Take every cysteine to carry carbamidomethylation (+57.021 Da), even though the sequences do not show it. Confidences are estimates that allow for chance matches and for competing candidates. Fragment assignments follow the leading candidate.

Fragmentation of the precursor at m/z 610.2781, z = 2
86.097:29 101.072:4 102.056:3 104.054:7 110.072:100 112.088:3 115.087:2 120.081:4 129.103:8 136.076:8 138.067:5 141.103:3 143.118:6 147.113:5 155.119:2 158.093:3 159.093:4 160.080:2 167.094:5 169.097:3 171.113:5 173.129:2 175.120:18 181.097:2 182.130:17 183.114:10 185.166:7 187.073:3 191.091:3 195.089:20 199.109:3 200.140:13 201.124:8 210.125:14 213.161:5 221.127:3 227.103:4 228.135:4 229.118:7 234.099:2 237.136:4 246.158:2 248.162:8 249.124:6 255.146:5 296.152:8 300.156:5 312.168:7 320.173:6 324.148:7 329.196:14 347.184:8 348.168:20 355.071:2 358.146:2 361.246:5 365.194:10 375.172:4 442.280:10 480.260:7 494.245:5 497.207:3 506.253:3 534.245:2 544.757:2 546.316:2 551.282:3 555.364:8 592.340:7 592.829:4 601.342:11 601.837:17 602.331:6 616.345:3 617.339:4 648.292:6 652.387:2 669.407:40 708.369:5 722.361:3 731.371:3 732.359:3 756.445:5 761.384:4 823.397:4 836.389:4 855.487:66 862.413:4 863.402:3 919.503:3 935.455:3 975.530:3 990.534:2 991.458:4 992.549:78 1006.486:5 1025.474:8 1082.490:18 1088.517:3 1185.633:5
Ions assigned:
175.120,y1 +R
246.158,y2 +A
616.345,y6
731.371,y7 +D
862.413,y8 +M
991.458,y9 +E
1088.517,y10 +P
544.757,y10^2
358.146,b3 +MPE
158.093,y1-NH3
86.097,immonium L/I
102.056,immonium E
104.054,immonium M
112.088,immonium R-NH3
Proposed sequence: MPEMDGLEAAR - fairly high
Mods: none
Chemical formula: C49H82N14O18S2
Source protein: Response regulator protein VraR (vraR1, A0ABY3Z999)
Neutral mass: 1218.542 Da
Residues whose order the peaks leave open: G6-A9

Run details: The origin of the sample is Streptomyces rimosus subsp. rimosus. Protein cleavage by trypsin. Data acquired on Q Exactive HF. The software merged each recognised isotope cluster into one peak at charge 1.